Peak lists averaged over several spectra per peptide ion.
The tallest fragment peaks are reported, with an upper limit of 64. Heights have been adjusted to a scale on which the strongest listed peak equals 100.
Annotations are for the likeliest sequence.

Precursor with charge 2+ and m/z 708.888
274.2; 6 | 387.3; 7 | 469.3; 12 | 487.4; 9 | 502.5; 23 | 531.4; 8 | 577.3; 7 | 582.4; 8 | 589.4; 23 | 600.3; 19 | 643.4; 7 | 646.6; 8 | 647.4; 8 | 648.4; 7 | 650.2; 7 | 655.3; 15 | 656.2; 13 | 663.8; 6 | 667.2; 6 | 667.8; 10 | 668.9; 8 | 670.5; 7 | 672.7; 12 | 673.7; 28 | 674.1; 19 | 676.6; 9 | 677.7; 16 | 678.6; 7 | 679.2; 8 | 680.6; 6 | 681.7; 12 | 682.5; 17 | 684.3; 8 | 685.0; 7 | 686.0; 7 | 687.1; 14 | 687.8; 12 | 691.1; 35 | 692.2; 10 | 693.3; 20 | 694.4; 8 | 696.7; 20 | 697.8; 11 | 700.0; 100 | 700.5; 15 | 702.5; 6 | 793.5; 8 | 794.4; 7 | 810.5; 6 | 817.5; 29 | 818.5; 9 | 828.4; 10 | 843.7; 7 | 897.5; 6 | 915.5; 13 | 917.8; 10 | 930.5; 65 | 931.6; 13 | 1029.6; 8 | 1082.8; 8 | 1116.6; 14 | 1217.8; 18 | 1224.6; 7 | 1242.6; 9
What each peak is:
- 700.0: prec-H2O++
- 930.5: y8
- 817.5: y7
- 673.7: y12++
- 589.4: y5
- 502.5: y4
- 600.3: b6
- 1217.8: y11
- 1116.6: y10
- 915.5: b9
- 931.6: y8 isotope
- 469.3: b5-H2O
- 828.4: b8
- 1242.6: b12
- 487.4: b5
- 818.5: y7 isotope
- 1029.6: y9
- 582.4: b6-H2O
- 387.3: y3
- 1224.6: b12-H2O
- 702.5: y6
- 897.5: b9-H2O
- 810.5: b8-H2O
- 274.2: y2
Proposed sequence: AQTSVLDLSDIVR 99%
Modifications: none
Molecular formula: C60H105N17O22
Explained intensity: 51%
Backbone bonds with an ion: 12 of 12
From protein: Conserved oligomeric Golgi complex subunit 6 (cog6, O94677)
Location: 365-377
Taxon: Schizosaccharomyces pombe

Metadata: Source species: Schizosaccharomyces pombe. Fragmentation = CID. Expect fragment mass errors of up to 0.5 m/z.